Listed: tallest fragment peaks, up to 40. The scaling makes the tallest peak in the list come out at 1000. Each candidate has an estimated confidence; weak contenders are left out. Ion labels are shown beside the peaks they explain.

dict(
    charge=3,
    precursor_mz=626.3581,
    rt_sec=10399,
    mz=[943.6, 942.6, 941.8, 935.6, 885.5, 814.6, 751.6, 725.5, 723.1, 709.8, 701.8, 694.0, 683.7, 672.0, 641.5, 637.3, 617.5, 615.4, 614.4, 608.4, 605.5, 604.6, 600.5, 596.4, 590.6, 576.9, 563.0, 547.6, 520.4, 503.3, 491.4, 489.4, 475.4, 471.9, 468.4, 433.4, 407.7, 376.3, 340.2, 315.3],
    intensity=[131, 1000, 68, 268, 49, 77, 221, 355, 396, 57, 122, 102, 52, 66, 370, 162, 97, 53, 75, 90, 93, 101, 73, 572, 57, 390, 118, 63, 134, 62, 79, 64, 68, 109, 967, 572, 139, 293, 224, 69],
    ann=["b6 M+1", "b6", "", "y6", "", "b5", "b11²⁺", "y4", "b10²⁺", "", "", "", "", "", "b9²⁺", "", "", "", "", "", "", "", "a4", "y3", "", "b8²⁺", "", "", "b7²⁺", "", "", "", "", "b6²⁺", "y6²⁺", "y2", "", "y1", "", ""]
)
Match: (+229.16)-VLGEWQPIEYGK(+229.16), probability 99%
PTMs: a TMT 6/10/11-plex tag on the N-terminus and a TMT 6/10/11-plex tag on K12; Mass error: +1.3 ppm; Intensity explained: 74%; Backbone bonds with an ion: 7 of 11; Protein: Acyl-CoA 6-desaturase (FADS2, O95864)

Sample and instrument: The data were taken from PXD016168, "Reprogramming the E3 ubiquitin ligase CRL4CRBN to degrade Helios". The analysed material came from Homo sapiens. The sample: run type: fraction series; strain: Jurkat; material: cells; health: T-cell acute lymphoblastic leukemia cell line; time: 4 hours; tmt channels: vehicle (DMSO) x3, ALV1 1 µM, ALV2 1 µM; fraction: 19. Proteins were proteolysed with trypsin. MS/MS on Orbitrap Fusion Lumos, fragmentation by CID. The fragment scans are low resolution (about ±0.5 m/z).